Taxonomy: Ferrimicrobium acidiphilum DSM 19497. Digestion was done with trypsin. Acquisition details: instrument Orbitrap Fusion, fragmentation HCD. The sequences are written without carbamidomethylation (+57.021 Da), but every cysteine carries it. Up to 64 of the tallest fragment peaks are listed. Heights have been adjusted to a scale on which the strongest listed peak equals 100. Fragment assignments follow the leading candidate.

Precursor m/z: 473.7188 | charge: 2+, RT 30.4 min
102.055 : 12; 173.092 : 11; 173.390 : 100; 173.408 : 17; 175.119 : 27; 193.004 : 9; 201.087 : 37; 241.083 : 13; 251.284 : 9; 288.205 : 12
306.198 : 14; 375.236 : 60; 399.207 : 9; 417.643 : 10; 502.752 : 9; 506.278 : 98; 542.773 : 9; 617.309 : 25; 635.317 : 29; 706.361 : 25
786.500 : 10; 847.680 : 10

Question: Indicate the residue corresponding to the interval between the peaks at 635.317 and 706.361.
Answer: The observed gap, 71.044, agrees with the residue mass of alanine (A), 71.037.

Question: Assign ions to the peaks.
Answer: y_1 +R = 175.119, y_2 +L = 288.205, y_3 +S = 375.236, y_4 +M = 506.278, y_5 +E = 635.317, y_6 +A = 706.361, b_2 +[-17.0265]-QE = 241.083, y_5-H2O = 617.309, int. EA-CO = 173.092, int. EA = 201.087, imm(E) = 102.055

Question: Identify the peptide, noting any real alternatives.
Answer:
1. [-17.0265]-QEAEMSLR (99%)

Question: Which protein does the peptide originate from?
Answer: Putative oxidoreductase YdbC (ydbC1, A0A0D8FVS5), residues 110 to 117.

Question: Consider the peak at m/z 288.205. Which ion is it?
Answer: m/z 288.205 is due to y_2, that is, the last 2 residues (LR), charge 1+.

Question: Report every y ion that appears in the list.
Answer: y1, y2, y3, y4, y5 and y6.

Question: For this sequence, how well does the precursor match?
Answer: The error is +0.5 ppm, given a calculated m/z of 473.7186.